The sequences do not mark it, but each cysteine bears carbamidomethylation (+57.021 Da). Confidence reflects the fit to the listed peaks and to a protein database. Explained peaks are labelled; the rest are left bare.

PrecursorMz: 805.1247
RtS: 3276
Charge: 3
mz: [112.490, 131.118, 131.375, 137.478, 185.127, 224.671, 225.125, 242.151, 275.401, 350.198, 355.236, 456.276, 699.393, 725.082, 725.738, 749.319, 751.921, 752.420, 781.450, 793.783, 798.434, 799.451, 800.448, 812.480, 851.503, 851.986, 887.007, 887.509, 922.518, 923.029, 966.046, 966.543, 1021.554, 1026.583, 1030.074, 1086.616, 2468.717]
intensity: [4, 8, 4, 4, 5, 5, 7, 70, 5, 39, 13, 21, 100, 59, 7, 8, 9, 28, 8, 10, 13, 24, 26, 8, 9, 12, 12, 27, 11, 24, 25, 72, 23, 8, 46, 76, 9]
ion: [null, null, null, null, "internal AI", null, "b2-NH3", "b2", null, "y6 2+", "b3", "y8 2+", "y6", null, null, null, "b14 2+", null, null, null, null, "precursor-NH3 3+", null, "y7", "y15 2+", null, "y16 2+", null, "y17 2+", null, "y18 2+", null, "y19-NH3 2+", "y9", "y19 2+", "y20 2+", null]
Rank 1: LQLQSAAITKYVADVLPGKNQR, high, 90%
Modifications: none
Formula: C107H181N31O32
Intensity explained: 60%
Bonds covered: 10 of 21
Source protein: B box and SPRY domain-containing protein (BSPRY, Q5W0U4)

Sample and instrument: Source species: Homo sapiens. Digestion: trypsin. Fragmented using HCD.